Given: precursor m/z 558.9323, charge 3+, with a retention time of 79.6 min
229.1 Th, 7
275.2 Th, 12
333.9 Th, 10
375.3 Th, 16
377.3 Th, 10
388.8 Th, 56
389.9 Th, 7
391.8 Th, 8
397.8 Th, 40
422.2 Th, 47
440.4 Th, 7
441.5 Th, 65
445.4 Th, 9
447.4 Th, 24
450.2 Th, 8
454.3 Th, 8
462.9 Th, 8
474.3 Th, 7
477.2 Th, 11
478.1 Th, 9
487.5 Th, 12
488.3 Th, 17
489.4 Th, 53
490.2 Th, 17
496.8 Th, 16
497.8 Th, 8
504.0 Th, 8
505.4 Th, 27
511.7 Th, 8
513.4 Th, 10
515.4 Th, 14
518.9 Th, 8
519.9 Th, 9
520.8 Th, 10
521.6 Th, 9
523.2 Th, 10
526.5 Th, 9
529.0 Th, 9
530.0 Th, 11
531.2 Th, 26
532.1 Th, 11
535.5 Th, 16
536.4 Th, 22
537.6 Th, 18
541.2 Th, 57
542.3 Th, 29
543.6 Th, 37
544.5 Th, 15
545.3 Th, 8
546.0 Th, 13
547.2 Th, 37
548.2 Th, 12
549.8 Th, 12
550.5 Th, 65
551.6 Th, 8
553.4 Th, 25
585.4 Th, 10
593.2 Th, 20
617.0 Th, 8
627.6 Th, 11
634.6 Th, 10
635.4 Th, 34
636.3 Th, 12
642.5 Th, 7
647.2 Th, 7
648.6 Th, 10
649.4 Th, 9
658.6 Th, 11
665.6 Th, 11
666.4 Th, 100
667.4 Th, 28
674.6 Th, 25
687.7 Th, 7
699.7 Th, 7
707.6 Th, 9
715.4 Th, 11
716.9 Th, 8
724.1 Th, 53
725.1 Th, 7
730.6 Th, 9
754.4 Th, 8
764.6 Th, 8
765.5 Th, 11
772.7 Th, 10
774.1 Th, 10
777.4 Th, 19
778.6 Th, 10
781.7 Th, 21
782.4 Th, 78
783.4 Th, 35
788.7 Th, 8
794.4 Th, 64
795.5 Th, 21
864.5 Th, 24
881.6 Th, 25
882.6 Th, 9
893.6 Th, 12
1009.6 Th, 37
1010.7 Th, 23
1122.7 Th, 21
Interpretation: IDYNEFVQLMM(+15.99)QK
Chance of being right: 0.95
Not ruled out: none close
Chemical formula: C74H115N17O23S2; Calculated monoisotopic mass: 1673.7793 Da; Bond coverage: 10 of 12; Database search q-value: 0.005; Precursor neutral mass: 1673.775 Da; Residues the ladder does not order: I1-D2, Q12-K13
Explained peaks:
| m/z | ion |
|---|---|
| 229.1 | b2 |
| 275.2 | y2 |
| 333.9 | y5²⁺ |
| 391.8 | b6²⁺ |
| 397.8 | y6²⁺ |
| 422.2 | y3 |
| 441.5 | b7²⁺ |
| 447.4 | y7²⁺ |
| 488.3 | b4-H2O |
| 505.4 | b8²⁺ |
| 520.8 | y8²⁺ |
| 585.4 | y9²⁺ |
| 627.6 | b10²⁺ |
| 635.4 | b5 |
| 636.3 | b5 isotope |
| 642.5 | y10²⁺ |
| 666.4 | y5 |
| 667.4 | y5 isotope |
| 724.1 | y11²⁺ |
| 782.4 | b6 |
| 783.4 | b6 isotope |
| 794.4 | y6 |
| 795.5 | y6 isotope |
| 881.6 | b7 |
| 882.6 | b7 isotope |
| 893.6 | y7 |
| 1009.6 | b8 |
| 1010.7 | b8 isotope |
| 1122.7 | b9 |

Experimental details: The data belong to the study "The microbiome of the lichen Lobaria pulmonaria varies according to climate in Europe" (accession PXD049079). Experimental condition: organism: Lobaria pulmonaria; material: lichen thallus; extract: SDS-PAGE gel band tryptic digest. Enzyme: trypsin. Peptides were fragmented with CID and the spectra were recorded on LTQ Orbitrap Elite. The fragment scans are low resolution (about ±0.5 m/z).